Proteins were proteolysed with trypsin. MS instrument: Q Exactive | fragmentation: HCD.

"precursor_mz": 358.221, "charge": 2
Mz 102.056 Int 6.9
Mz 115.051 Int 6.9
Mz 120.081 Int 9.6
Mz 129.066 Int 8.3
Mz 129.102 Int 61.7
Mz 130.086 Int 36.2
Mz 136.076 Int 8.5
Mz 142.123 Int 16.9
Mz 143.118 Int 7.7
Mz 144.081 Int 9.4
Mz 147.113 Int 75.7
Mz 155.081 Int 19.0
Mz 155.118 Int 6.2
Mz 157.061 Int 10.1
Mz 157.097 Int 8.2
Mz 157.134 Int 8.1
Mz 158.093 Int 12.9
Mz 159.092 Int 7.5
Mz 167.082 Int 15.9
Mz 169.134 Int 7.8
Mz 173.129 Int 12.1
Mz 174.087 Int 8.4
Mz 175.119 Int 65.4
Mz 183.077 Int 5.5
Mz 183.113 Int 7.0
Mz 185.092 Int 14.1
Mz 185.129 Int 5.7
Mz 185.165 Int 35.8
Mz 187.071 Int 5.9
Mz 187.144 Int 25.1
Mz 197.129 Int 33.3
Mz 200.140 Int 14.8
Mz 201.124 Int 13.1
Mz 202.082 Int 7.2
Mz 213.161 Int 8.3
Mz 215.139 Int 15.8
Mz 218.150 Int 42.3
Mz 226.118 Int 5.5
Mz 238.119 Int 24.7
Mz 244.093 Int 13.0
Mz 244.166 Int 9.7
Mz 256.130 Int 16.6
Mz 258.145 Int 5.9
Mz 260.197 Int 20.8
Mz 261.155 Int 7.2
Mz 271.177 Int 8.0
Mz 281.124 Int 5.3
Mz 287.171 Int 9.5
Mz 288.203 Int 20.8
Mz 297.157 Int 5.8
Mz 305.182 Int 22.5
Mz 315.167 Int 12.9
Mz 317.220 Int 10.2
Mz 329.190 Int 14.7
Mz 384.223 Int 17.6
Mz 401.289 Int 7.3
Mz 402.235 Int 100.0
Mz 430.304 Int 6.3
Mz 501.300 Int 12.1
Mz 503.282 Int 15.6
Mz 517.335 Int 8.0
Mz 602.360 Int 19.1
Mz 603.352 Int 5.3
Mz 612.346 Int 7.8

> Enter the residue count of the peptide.
Number of residues: 7.

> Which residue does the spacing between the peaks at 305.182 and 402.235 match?
The interval measures 97.053 and matches proline (P), residue mass 97.053.

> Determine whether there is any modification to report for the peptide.
Negative.

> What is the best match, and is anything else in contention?
ITVPSAK (confidence 99%)

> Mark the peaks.
129.102 y1-H2O, 130.086 y1-NH3, 147.113 y1, 187.144 a2, 197.129 b2-H2O, 200.140 y2-H2O, 201.124 y2-NH3, 215.139 b2, 218.150 y2, 238.119 int. PSA-H2O, 256.130 int. PSA, 287.171 y3-H2O, 305.182 y3, 384.223 y4-H2O, 402.235 y4, 501.300 y5

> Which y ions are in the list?
y1, y2, y3, y4 and y5.

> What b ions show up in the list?
b2.

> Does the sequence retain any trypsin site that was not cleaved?
None.